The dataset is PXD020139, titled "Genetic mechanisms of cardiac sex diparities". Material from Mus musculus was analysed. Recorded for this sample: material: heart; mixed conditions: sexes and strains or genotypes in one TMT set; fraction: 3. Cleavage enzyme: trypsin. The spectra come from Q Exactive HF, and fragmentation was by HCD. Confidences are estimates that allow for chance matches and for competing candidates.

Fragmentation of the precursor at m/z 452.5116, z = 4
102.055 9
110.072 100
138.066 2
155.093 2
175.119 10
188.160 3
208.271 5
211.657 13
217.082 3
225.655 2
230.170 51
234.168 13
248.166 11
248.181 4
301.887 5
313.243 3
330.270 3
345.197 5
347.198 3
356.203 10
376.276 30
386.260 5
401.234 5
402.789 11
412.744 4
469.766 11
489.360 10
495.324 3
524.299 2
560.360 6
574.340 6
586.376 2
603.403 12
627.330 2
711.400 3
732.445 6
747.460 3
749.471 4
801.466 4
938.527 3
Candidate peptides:
1. HK(tmt)TDLNHENLK(tmt) [99%]
Modified residues: a TMT 6/10/11-plex tag on K2 and a TMT 6/10/11-plex tag on K11 | Theoretical neutral mass: 1806.0154 Da | Protein match: Creatine kinase M-type (Ckm, P07310)
Fragment assignments:
102.055 9 immonium E
110.072 100 immonium H
138.066 2 unassigned
155.093 2 unassigned
175.119 10 unassigned
188.160 3 unassigned
208.271 5 unassigned
211.657 13 unassigned
217.082 3 int. TD
225.655 2 unassigned
230.170 51 whole tag
234.168 13 unassigned
248.166 11 b2^2
248.181 4 unassigned
301.887 5 unassigned
313.243 3 unassigned
330.270 3 unassigned
345.197 5 unassigned
347.198 3 b4-18^2
356.203 10 b4^2
376.276 30 y1
386.260 5 unassigned
401.234 5 unassigned
402.789 11 unassigned
412.744 4 b5^2
469.766 11 b6^2
489.360 10 y2
495.324 3 b2
524.299 2 unassigned
560.360 6 unassigned
574.340 6 int. K(tmt)TD
586.376 2 y3-17
603.403 12 y3
627.330 2 unassigned
711.400 3 b4
732.445 6 y4
747.460 3 unassigned
749.471 4 unassigned
801.466 4 unassigned
938.527 3 b6